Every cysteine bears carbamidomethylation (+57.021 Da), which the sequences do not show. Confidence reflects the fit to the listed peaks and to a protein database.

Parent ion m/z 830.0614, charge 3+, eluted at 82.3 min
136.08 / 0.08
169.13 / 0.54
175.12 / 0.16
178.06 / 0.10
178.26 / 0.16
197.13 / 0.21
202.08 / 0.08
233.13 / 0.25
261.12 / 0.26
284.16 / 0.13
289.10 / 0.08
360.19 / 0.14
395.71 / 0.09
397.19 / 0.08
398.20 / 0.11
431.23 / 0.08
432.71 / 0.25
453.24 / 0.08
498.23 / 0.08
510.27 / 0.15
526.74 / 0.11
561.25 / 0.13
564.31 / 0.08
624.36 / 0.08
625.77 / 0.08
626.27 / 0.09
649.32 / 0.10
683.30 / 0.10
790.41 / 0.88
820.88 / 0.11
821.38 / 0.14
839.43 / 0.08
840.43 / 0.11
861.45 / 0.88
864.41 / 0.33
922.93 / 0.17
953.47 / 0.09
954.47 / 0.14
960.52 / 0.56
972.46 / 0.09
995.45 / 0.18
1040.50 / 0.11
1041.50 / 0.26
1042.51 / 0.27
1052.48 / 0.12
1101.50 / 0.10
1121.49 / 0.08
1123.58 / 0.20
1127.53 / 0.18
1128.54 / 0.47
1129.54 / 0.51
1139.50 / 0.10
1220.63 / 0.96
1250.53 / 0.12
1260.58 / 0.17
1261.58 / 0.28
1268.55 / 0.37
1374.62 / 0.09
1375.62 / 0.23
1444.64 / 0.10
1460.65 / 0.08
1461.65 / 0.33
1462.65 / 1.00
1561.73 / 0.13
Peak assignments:
ion	m/z
imm. Y	136.08
y1	175.12
internal PY-28	233.13
internal PY	261.12
internal PYV	360.19
y6^2+	395.71
b7^2+	397.19
y7^2+	431.23
b8^2+	432.71
b9^2+	498.23
b10^2+	526.74
b11-18^2+	561.25
y4	564.31
b12-18^2+	625.77
b12-18^2+ isotope	626.27
b5	649.32
b13^2+	683.30
y6	790.41
y7	861.45
b8	864.41
y8	960.52
b9	995.45
b10	1052.48
b11-18	1121.49
y9	1123.58
b11	1139.50
y10	1220.63
b12-18	1250.53
b12	1268.55
Candidates, best first: {"HVHFQSGAMGSEPYVAPEEFIR": "99%"}
Elemental formula: C112H162N30O33S
Monoisotopic mass: 2487.1641 Da
Matched intensity: 50%
Protein match: Serine/threonine-protein kinase HAL5 (HAL5, P38970)
Precursor neutral mass: 2487.162 Da
Residues the ladder does not order: H1-Q5, S6-G7, P17-E18, E19-I21

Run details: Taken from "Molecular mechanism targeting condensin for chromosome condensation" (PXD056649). The sample was sourced from Saccharomyces cerevisiae. Sample details: material: recombinant full-length Sgo1 with condensin holo-complex; treatment: BS3 crosslinking; extract: gel band, GluC then trypsin digest. Peptides were generated by digestion with trypsin. Recorded on Orbitrap Fusion Lumos.